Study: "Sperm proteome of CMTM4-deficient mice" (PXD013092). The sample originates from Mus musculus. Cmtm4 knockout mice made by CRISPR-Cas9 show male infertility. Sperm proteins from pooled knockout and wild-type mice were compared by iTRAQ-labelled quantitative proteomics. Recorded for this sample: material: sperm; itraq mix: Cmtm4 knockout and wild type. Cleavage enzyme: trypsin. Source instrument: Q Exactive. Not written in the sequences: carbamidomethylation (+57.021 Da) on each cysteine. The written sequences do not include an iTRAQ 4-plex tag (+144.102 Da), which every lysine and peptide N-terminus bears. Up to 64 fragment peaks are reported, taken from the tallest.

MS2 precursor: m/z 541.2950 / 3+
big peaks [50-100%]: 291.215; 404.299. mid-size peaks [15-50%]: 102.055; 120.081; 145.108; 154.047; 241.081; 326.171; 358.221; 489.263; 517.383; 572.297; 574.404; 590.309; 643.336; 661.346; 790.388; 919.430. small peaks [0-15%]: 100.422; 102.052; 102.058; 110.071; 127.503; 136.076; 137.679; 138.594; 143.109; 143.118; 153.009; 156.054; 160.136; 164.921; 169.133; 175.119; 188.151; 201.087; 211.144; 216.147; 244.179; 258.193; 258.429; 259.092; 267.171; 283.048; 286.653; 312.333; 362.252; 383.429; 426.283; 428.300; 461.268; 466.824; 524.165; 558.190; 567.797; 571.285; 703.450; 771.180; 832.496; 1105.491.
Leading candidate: VNMTAEEEGLLK
Reliability: 99%
Molecular formula: C64[13C]6H120N16[15N]2O23S | Theoretical neutral mass: 1620.8636 Da | Precursor mass error: -0.3 ppm | Share of listed intensity explained: 65% | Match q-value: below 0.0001 | Protein's organism: Mus musculus | Observed mass: 1620.863 Da
Fragment matches: 102.055 -> Imm-E | 145.108 -> intact tag | 201.087 -> AE internal | 241.081 -> EE-H2O internal | 244.179 -> b1 | 259.092 -> EE internal | 291.215 -> y1 | 358.221 -> b2 | 404.299 -> y2 | 461.268 -> a3 | 489.263 -> b3 | 517.383 -> y3 | 572.297 -> b4-H2O | 574.404 -> y4 | 590.309 -> b4 | 643.336 -> b5-H2O | 661.346 -> b5 | 703.450 -> y5 | 790.388 -> b6 | 832.496 -> y6 | 919.430 -> b7 | 1105.491 -> b9